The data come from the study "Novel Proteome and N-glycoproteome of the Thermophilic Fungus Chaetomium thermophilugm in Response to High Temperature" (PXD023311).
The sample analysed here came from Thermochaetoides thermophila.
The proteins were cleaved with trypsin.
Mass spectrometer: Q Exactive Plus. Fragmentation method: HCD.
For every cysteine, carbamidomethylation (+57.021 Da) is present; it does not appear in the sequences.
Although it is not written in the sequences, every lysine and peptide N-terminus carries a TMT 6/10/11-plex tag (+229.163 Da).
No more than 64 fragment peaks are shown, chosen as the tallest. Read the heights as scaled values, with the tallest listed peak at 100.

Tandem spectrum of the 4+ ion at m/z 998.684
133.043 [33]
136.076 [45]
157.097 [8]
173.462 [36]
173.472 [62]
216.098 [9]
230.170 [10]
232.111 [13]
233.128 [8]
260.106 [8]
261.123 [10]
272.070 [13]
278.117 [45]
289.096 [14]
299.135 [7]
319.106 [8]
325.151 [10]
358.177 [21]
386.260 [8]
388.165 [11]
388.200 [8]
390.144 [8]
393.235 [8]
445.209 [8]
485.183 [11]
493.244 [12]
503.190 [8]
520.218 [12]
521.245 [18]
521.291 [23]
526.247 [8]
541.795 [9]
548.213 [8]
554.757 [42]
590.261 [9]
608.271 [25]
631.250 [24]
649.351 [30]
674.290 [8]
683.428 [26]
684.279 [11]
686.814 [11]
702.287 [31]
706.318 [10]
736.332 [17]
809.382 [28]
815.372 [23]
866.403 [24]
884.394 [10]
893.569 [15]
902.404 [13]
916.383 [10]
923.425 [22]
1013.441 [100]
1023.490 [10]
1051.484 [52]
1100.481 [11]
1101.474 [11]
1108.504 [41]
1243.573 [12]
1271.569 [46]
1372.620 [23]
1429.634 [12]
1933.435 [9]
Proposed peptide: YQQCGGQGYTGCTQCVPGSTCQAISPPYYSQCV [probable]
Modifications: only the fixed ones
Chemical formula: C164[13C]4H252N45[15N]O57S5
Calculated monoisotopic mass: 3990.6943 Da
Matched intensity: 62%
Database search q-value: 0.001
Taxon: Chaetomium thermophilum
Observed mass: 3990.707 Da
Identified fragments: 1013.441: y8, 1051.484: b7, 1271.569: b9, 136.076: imm Y, 278.117: y2, 1108.504: b8, 133.043: imm C(cam), 649.351: b3, 809.382: b4, 608.271: PPYYS internal, 866.403: b5, 631.250: PGSTCQ internal, 1372.620: b10, 521.291: b2, 923.425: b6, 358.177: PPY internal, 736.332: PPYYSQ internal, 289.096: QC internal, 1429.634: b11, 1243.573: a9, 1100.481: y9, 388.165: y3-H2O, 230.170: tag ion, 261.123: PY internal, 1023.490: a7, 916.383: y7, 216.098: SQ internal, 260.106: y2-H2O, 319.106: TGC internal, 503.190: PGSTC internal, 393.235: b1, 233.128: PY-CO internal, 445.209: SPPY internal, 390.144: CTQ internal